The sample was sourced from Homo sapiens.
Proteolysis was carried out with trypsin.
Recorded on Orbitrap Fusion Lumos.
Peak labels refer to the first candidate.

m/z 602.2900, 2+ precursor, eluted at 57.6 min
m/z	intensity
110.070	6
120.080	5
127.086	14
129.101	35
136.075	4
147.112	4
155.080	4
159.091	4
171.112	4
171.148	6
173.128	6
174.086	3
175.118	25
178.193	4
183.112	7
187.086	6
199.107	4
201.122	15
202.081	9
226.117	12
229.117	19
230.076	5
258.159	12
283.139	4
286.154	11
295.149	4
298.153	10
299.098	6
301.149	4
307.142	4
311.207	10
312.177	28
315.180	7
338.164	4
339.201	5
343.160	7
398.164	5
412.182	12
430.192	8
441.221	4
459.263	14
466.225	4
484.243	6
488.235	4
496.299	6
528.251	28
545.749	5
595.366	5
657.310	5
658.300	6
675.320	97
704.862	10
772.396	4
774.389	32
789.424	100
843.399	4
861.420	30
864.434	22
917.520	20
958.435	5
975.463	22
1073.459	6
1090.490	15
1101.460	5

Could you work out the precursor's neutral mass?
The m/z less the proton mass (1.00728), all multiplied by 2, is 1202.565 Da.

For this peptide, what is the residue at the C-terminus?
R, arginine.

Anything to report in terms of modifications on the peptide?
No, none.

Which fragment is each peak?
175.118 y1; 312.177 y2; 441.221 y3; 528.251 y4; 675.320 y5; 338.164 y5++; 774.389 y6; 861.420 y7; 975.463 y8; 488.235 y8++; 1090.490 y9; 545.749 y9++; 229.117 b2; 343.160 b3; 430.192 b4; 295.149 y2-NH3; 657.310 y5-H2O; 958.435 y8-NH3; 1073.459 y9-NH3; 412.182 b4-H2O; 201.122 a2; 174.086 internal NS-CO; 202.081 internal NS; 230.076 internal DN; 283.139 internal NSV-H2O; 301.149 internal NSV; 110.070 imm. H; 120.080 imm. F

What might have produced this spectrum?
LDNSVFSEHR
Assignment confidence: 0.99

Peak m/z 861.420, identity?
m/z 861.420 is assigned as y7, that is, the last 7 residues (SVFSEHR), charge 1+.

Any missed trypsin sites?
No, none.

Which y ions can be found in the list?
y1, y2, y3, y4, y5, y6, y7, y8 and y9.

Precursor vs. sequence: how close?
Computed m/z 602.2913, giving -2.1 ppm error.